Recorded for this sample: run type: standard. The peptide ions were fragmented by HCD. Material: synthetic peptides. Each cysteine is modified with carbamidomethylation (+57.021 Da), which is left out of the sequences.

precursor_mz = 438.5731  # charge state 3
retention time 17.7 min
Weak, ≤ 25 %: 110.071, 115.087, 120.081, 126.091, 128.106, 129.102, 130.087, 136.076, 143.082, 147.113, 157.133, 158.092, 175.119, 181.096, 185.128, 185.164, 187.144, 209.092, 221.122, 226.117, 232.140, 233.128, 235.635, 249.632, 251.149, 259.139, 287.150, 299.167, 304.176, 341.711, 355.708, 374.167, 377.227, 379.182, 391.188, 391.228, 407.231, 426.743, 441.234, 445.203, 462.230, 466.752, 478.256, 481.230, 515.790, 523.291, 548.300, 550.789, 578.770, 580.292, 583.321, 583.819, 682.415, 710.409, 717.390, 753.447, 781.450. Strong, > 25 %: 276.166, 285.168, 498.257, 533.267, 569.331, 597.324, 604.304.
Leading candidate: FRHGVIAAADTR [very strong]
PTMs: none | Calculated mass: 1312.7000 Da | Explained intensity: 77% | Precursor neutral mass: 1312.697 Da | Residues whose order the peaks leave open: A9-D10
Explained peaks:
| m/z | ion |
|---|---|
| 110.071 | immonium H |
| 115.087 | internal AA-CO |
| 120.081 | immonium F |
| 143.082 | internal AA |
| 157.133 | internal IA-CO |
| 158.092 | y1-NH3 |
| 175.119 | y1 |
| 185.128 | internal IA |
| 221.122 | b3++ |
| 249.632 | b4++ |
| 259.139 | y2-NH3 |
| 276.166 | y2 |
| 287.150 | b2-NH3 |
| 299.167 | b5++ |
| 304.176 | b2 |
| 355.708 | b6++ |
| 374.167 | y3-NH3 |
| 391.228 | b7++ |
| 426.743 | b8++ |
| 441.234 | b3 |
| 445.203 | y4-NH3 |
| 462.230 | y4 |
| 481.230 | b4-NH3 |
| 498.257 | b4 |
| 533.267 | y5 |
| 569.331 | a5 |
| 580.292 | b5-NH3 |
| 583.819 | y11++ |
| 597.324 | b5 |
| 604.304 | y6 |
| 682.415 | a6 |
| 710.409 | b6 |
| 717.390 | y7 |
| 753.447 | a7 |
| 781.450 | b7 |